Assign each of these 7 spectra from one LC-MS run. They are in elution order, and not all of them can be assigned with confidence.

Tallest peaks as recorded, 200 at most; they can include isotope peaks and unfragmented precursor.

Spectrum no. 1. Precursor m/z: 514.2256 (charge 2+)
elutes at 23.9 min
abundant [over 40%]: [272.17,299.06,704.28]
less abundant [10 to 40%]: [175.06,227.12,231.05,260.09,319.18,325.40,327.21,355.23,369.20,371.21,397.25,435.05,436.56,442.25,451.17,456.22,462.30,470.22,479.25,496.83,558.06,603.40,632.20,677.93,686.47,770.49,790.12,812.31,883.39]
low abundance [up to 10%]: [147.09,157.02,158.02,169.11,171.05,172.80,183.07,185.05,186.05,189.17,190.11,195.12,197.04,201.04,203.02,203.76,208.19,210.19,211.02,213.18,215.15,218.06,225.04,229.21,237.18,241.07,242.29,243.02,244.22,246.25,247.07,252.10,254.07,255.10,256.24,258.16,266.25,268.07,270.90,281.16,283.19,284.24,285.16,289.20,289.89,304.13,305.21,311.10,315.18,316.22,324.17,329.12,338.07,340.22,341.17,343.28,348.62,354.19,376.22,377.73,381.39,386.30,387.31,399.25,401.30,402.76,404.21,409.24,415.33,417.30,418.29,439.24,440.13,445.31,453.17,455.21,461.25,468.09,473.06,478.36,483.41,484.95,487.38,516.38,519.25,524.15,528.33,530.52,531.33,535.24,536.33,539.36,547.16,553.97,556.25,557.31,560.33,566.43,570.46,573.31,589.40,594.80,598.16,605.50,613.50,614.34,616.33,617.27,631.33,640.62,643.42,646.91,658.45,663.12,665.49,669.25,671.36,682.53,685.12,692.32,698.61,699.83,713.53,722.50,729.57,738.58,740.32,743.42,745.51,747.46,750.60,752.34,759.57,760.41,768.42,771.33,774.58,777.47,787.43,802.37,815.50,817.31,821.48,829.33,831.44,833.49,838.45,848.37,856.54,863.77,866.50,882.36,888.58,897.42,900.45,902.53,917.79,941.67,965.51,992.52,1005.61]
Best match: no reliable match

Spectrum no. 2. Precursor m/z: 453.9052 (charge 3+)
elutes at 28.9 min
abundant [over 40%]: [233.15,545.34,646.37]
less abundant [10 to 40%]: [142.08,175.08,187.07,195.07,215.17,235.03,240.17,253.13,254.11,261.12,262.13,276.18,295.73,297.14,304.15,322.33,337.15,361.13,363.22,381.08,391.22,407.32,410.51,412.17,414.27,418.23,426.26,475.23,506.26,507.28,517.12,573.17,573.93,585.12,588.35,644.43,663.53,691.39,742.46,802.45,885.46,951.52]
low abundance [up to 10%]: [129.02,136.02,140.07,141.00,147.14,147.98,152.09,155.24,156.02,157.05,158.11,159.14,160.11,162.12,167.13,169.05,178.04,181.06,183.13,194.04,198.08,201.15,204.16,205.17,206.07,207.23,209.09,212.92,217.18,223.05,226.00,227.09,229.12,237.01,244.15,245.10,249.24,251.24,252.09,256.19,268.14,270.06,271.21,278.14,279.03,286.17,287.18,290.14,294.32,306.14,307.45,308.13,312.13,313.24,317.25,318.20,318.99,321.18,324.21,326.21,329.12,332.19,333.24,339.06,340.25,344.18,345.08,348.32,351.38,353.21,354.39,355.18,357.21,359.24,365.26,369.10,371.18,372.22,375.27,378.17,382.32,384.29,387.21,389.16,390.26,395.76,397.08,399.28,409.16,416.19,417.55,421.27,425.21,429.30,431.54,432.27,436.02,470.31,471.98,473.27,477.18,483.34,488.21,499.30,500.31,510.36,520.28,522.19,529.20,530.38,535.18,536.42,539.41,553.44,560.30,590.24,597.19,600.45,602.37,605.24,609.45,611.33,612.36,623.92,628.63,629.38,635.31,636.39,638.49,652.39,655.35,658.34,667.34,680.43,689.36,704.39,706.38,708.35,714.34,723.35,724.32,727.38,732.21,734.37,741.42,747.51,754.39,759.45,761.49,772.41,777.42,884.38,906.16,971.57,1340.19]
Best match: unidentified

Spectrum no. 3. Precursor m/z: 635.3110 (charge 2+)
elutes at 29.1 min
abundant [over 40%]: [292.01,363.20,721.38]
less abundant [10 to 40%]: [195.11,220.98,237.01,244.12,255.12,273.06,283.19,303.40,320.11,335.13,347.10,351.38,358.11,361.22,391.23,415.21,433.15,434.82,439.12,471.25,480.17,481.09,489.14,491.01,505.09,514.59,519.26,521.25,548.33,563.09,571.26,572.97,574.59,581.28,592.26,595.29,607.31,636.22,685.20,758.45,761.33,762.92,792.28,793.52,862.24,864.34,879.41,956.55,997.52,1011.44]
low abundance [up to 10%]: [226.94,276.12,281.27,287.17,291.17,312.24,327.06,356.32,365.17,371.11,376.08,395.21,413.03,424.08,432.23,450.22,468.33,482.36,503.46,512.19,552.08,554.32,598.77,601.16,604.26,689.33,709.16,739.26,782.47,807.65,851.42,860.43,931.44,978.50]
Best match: YGAVSATTNSNGK
Match confidence: fair, 75%
Peak assignments: 220.98 is b_2; 292.01 is b_3; 361.22 is y_7++; 363.20 is a_4; 391.23 is b_4; 450.22 is a_5; 519.26 is y_5; 721.38 is y_7; 792.28 is y_8; 879.41 is y_9; 978.50 is y_10

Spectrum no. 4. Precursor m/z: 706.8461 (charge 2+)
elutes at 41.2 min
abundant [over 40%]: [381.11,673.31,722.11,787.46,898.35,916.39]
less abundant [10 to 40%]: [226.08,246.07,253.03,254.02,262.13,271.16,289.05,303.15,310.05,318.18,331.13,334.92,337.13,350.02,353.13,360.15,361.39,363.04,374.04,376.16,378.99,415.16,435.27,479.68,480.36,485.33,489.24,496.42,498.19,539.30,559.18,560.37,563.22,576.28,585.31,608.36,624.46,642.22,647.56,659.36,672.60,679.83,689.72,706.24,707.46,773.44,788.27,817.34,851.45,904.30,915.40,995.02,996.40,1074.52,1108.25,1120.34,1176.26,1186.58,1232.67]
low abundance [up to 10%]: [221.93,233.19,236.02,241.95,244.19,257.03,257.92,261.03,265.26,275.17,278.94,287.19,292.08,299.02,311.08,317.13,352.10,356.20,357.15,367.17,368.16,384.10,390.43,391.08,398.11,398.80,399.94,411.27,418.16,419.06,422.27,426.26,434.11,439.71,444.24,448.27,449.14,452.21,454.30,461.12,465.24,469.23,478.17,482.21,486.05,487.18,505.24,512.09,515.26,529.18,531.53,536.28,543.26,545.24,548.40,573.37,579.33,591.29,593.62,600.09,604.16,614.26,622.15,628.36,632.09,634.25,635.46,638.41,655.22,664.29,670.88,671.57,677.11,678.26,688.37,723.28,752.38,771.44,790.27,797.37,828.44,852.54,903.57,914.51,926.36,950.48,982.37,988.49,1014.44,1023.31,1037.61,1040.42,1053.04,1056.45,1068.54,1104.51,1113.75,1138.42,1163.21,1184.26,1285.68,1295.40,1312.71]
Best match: EPTAVQNPTDGQR
Match confidence: firm, 98%
Calculated monoisotopic mass: 1411.6692 Da | Explained intensity: 26% | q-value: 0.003 | Protein match: Nodulin-like_putative/Pfam:PF06813 (LDHU3_29.2320, A0A6J8FJS9) | Species: Leishmania donovani
Peak assignments: 303.15 is y_2; 310.05 is b_3-H2O; 337.13 is y_6++; 360.15 is y_3; 381.11 is b_4-H2O; 480.36 is b_5-H2O; 498.19 is b_5; 576.28 is y_5; 608.36 is b_6-H2O; 673.31 is y_6; 787.46 is y_7; 788.27 is y_7 13C; 898.35 is y_8-NH3; 915.40 is y_8; 1014.44 is y_9; 1068.54 is y_10-NH3; 1186.58 is y_11

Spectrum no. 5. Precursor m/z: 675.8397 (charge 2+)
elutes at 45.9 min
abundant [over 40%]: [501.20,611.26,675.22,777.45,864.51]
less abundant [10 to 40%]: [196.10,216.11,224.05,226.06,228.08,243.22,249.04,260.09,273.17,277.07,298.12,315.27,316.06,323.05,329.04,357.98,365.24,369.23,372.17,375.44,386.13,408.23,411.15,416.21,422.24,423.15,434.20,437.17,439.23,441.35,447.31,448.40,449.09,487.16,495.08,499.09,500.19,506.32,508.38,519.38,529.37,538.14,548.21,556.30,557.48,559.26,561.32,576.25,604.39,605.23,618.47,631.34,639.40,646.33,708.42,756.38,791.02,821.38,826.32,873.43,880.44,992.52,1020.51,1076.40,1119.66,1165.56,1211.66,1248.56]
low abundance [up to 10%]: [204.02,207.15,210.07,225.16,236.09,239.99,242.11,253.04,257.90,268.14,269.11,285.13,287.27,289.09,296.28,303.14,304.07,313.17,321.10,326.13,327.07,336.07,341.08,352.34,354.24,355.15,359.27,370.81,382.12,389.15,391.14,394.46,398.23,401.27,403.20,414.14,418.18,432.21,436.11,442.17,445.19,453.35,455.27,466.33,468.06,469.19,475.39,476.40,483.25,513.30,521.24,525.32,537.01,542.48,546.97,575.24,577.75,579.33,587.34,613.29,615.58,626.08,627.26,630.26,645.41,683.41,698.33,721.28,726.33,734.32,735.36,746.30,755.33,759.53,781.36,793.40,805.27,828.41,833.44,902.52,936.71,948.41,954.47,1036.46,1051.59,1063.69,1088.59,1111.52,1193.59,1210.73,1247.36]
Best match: no peptide assigned

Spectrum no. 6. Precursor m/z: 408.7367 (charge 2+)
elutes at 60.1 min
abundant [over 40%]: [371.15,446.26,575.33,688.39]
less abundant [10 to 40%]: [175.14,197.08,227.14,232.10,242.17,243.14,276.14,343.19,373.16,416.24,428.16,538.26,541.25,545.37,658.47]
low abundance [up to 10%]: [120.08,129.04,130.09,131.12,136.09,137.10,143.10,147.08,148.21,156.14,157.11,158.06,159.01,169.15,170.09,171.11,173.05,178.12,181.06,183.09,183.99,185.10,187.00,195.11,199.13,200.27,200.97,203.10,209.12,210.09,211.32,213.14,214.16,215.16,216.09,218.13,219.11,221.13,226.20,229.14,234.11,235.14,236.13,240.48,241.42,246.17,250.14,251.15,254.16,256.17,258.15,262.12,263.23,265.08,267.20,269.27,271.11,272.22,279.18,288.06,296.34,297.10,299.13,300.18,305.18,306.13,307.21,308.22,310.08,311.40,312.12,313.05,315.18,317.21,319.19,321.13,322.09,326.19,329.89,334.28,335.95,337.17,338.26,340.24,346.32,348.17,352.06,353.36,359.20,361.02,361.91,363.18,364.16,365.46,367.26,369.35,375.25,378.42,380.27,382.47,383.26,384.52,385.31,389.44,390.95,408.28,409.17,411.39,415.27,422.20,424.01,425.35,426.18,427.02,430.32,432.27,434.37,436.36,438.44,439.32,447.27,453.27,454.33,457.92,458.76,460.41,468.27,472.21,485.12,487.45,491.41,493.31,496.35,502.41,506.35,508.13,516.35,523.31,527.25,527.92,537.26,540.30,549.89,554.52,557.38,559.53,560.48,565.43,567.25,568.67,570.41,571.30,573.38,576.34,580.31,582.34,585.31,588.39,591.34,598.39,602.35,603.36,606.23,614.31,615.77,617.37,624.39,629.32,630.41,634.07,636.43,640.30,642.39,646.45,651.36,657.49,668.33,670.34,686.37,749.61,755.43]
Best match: GALEGLTR
Match confidence: good, 95%
Calculated monoisotopic mass: 815.4501 Da | Explained intensity: 35% | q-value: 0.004
Peak assignments: 129.04 is b_2; 175.14 is y_1; 242.17 is b_3; 276.14 is y_2; 343.19 is a_4; 371.15 is b_4; 428.16 is b_5; 446.26 is y_4; 447.27 is y_4 13C; 523.31 is b_6-H2O; 541.25 is b_6; 575.33 is y_5; 576.34 is y_5 13C; 642.39 is b_7; 688.39 is y_6

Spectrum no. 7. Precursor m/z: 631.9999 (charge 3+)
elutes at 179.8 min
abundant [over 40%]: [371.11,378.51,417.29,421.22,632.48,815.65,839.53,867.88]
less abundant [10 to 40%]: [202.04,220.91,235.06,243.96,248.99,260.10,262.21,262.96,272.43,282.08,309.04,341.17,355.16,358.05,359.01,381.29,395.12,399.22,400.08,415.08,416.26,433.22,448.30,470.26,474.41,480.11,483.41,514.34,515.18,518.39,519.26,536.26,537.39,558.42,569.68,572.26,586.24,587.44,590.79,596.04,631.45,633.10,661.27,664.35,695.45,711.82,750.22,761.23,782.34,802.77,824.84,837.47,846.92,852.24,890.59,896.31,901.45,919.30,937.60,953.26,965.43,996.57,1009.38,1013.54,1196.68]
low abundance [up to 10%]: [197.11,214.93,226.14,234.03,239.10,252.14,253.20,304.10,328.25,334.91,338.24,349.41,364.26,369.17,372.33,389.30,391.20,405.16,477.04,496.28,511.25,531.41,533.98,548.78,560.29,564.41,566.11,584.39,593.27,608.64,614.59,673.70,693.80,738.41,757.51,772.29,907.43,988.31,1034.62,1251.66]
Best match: unidentified

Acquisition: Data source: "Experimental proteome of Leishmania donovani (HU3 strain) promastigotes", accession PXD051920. Sample: Leishmania donovani. Conditions of this sample: strain: HU3; material: promastigote cells; time: mid-logarithmic growth phase; medium: RPMI with 10% fetal bovine serum and hemin. Digested with trypsin. Measured on LTQ Orbitrap Velos. The fragment scans are low resolution (about ±0.5 m/z).